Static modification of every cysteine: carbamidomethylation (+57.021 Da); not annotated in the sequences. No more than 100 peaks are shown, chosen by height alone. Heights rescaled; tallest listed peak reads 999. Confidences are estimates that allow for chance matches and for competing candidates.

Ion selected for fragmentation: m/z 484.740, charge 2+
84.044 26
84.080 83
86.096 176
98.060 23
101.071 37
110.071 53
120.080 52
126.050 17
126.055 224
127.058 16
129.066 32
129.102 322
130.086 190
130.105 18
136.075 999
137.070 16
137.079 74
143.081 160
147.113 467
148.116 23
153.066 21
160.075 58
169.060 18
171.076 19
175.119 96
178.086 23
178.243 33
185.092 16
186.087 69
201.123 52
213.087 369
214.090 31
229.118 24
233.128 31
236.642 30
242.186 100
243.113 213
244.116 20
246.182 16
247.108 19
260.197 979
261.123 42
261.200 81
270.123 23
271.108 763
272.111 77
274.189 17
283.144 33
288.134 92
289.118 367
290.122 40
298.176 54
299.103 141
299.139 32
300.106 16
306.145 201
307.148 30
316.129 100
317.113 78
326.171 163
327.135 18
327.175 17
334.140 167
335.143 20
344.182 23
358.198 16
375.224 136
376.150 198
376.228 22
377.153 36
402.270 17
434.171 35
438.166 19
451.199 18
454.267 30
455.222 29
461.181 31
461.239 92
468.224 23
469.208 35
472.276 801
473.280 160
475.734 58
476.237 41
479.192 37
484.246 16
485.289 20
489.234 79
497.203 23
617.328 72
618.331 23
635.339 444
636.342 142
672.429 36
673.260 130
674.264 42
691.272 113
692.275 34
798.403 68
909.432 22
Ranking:
- (+42.01)-QYYPDIK, 85%
- something unlisted, 15%
Mods: acetylation on the N-terminus
Chemical formula: C46H65N9O14
Calculated mass: 967.4651 Da
Matched intensity: 71%
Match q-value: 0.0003
Precursor neutral mass: 967.465 Da
Order taken from the database: none
Annotated peaks: 84.04 is immonium Q-17 | 84.08 is immonium K-17 | 86.10 is immonium L/I | 101.07 is immonium Q | 129.10 is y1-18 | 130.09 is y1-17 | 130.11 is y1-18 M+1 | 136.08 is immonium Y | 137.08 is immonium Y M+1 | 143.08 is a1 | 147.11 is y1 | 148.12 is y1 M+1 | 171.08 is b1 | 185.09 is internal PD-28 | 201.12 is internal DI-28 | 213.09 is internal PD | 214.09 is internal PD M+1 | 229.12 is internal DI | 233.13 is internal YP-28 | 236.64 is y4(2+) | 242.19 is y2-18 | 260.20 is y2 | 261.12 is internal YP | 261.20 is y2 M+1 | 299.14 is internal YY-28 | 306.15 is a2 | 307.15 is a2 M+1 | 316.13 is b2-18 | 317.11 is b2-17 | 326.17 is internal PDI | 327.14 is internal YY | 327.18 is internal PDI M+1 | 334.14 is b2 | 335.14 is b2 M+1 | 358.20 is y3-17 | 375.22 is y3 | 376.15 is internal YPD | 376.23 is y3 M+1 | 377.15 is internal YPD M+1 | 454.27 is y4-18 | 469.21 is a3 | 472.28 is y4 | 473.28 is y4 M+1 | 475.73 is p-18(2+) | 476.24 is p-18(2+) M+1 | 479.19 is b3-18 | 489.23 is internal YPDI | 497.20 is b3 | 617.33 is y5-18 | 618.33 is y5-18 M+1 | 635.34 is y5 | 636.34 is y5 M+1 | 691.27 is b5-18 | 692.28 is b5-18 M+1 | 798.40 is y6

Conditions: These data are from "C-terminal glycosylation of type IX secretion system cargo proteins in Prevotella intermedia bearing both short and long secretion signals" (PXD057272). Taxon: Prevotella intermedia ATCC 25611 = DSM 20706. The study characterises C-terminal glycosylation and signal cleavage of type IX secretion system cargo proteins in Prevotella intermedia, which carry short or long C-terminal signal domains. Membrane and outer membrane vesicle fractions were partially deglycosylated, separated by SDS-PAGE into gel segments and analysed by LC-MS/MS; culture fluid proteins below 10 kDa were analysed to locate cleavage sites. Recorded for this sample: strain: ATCC 25611; medium: brain-heart infusion and tryptic soy broth with hemin, vitamin K and cysteine; time: 24 h growth. Proteolytic enzyme: trypsin. Mass spectrometer used: Orbitrap Fusion Lumos.